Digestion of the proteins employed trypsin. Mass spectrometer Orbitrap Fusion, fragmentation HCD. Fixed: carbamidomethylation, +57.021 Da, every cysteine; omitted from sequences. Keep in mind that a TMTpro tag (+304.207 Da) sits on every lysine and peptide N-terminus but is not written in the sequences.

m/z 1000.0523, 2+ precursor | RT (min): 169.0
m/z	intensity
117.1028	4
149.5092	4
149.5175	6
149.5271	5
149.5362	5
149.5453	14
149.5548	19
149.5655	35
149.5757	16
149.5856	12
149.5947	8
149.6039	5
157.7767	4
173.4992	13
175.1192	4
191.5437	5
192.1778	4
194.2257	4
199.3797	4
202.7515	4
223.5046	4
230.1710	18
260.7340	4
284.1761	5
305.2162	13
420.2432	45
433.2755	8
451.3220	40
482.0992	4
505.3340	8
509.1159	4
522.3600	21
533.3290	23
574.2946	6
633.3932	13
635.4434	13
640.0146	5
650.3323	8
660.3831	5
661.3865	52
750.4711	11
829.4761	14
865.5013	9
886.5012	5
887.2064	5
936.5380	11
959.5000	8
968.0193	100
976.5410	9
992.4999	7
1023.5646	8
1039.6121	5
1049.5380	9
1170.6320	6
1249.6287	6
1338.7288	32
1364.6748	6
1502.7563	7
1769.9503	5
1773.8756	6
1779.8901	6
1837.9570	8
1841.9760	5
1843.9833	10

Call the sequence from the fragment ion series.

The neutral mass is 1998.090 Da for the 2+ precursor at m/z 1000.0523.

y series | from C-terminus | start H2O + H+ (19.018):
y1 451.3220: +432.3042 = K(+304.21)
y2 522.3600: +71.0380 = A
y3 635.4434: +113.0834 = L/I
y4 750.4711: +115.0277 = D
y5 865.5013: +115.0302 = D
y6 936.5380: +71.0367 = A
y7 1023.5646: +87.0266 = S
y8 1170.6320: +147.0674 = F
y10 1338.7288: +168.0968 = a gap (could be A + P, in either order)
Last y -> MH+ (whole peptide): 660.37 = unidentified residues

Stepping through the b ions from the N-terminus, beginning from a proton (1.007):
b1 420.2432: +419.2359 = D with the terminal +304.21
b2 533.3290: +113.0858 = L/I
b3 661.3865: +128.0575 = Q
b5 829.4761: +168.0896 = a gap (could be A + P, in either order)
b6 976.5410: +147.0649 = F
b(n) 1364.6748: +388.1338 = unidentified residues
From: last b ion; to: whole peptide (MH+ - H2O); difference: 616.41 = unidentified residues

Partial sequence: DLQ(168.0896 Da)FSADDLAK. Read L as L or I.

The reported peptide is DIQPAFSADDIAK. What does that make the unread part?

PA weighs 168.090, for the gap of 168.0896.
Whole peptide: calculated 1998.092 Da, measured 1998.090.

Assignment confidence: very high, 99%
Marked peaks: intact tag 305.2162; b1 420.2432; y1 451.3220; a2 505.3340; y2 522.3600; b2 533.3290; a3 633.3932; y3 635.4434; b3 661.3865; y4 750.4711; b5 829.4761; y5 865.5013; y6 936.5380; b6 976.5410; y7 1023.5646; y8 1170.6320; y10 1338.7288; b10 1364.6748